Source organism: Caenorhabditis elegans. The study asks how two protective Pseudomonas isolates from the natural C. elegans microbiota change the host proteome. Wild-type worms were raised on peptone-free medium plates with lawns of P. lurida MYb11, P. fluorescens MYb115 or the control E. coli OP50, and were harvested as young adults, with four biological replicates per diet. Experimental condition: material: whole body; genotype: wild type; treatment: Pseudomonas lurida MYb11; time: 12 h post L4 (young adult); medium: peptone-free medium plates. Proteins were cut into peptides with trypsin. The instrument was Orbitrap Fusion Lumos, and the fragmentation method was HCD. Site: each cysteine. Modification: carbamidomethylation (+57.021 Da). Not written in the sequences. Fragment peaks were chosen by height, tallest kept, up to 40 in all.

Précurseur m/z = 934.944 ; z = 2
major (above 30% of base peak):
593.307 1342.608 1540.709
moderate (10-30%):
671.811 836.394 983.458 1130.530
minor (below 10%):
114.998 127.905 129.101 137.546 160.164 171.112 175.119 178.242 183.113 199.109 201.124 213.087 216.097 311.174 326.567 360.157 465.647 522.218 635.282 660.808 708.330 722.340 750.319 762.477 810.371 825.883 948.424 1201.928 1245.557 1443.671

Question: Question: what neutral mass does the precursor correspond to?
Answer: Neutral mass = 2 × (m/z − 1.00728) = 1867.873 Da.

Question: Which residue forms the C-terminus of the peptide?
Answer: R, arginine.

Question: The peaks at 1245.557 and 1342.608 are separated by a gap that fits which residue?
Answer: The match is proline (P): gap 97.051, residue mass 97.053.

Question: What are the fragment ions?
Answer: 175.119 (y1); 593.307 (y5); 708.330 (y6); 836.394 (y7); 983.458 (y8); 1130.530 (y9); 1245.557 (y10); 1342.608 (y11); 671.811 (y11^2); 1443.671 (y12); 722.340 (y12^2); 1540.709 (y13); 201.124 (b2); 825.883 (y14-H2O^2); 183.113 (b2-H2O); 311.174 (b3-H2O); 171.112 (int(PT-CO)); 199.109 (int(PT)); 213.087 (int(PD)); 216.097 (int(SQ)); 360.157 (int(PDF)); 635.282 (int(PDFFQ))

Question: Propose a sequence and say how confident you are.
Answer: LSQPTPDFFQDPGYTR (99%)

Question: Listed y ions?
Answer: y1, y5, y6, y7, y8, y9, y10, y11, y12 and y13.